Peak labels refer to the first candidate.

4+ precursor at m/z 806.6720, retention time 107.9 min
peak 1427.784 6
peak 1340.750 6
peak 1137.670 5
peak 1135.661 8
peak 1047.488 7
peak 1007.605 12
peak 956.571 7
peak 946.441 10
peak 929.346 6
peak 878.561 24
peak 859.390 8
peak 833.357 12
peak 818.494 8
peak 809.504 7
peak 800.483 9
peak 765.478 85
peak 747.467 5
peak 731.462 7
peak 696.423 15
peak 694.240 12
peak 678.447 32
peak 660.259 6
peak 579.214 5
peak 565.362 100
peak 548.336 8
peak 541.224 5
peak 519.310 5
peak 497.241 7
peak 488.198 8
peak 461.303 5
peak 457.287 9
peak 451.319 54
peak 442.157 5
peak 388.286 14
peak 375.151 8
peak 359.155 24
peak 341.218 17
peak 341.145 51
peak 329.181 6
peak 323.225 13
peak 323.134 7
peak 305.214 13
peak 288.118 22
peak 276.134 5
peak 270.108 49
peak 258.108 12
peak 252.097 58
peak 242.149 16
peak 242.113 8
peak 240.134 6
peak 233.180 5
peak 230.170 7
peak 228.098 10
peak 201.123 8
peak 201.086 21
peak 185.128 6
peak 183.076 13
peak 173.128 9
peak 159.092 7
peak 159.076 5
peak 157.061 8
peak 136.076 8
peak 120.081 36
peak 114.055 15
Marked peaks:
| m/z | ion |
|---|---|
| 114.055 | b1 |
| 120.081 | immonium F |
| 159.076 | int(SA) |
| 173.128 | int(TV-CO) |
| 183.076 | b2-H2O |
| 185.128 | int(AL) |
| 201.086 | b2 |
| 201.123 | int(TV) |
| 242.149 | int(LQ) |
| 258.108 | int(QE) |
| 270.108 | b3-H2O |
| 276.134 | int(FQ) |
| 288.118 | b3 |
| 305.214 | intact tag |
| 329.181 | int(LQS) |
| 341.145 | b4-H2O |
| 341.218 | int(VLQ) |
| 359.155 | b4 |
| 375.151 | int(SSAE) |
| 451.319 | y1 |
| 488.198 | b5 |
| 548.336 | y2-NH3 |
| 565.362 | y2 |
| 678.447 | y3 |
| 747.467 | y4-H2O |
| 765.478 | y4 |
| 878.561 | y5 |
| 929.346 | b10-H2O |
| 1007.605 | y6 |
| 1135.661 | y7 |
Assignment: [Acetyl]-ASSAEGDEGTVVALAGVLQSGFQELSLNK[TMTpro]
Estimated probability: 90%
Modified residues: acetylation on the N-terminus and a TMTpro tag on K29 | Molecular formula: C133[13C]7H228N34[15N]2O50 | Calculated monoisotopic mass: 3222.6581 Da | Mass error: +0.3 ppm | Intensity explained: 68% | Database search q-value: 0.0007 | Observed mass: 3222.659 Da | Order not fixed by the main ion series: G6-F22

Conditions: Taxonomy: Homo sapiens. Peptides were generated by digestion with trypsin. The peptide ions were fragmented by HCD; the mass spectrometer was Orbitrap Exploris 480.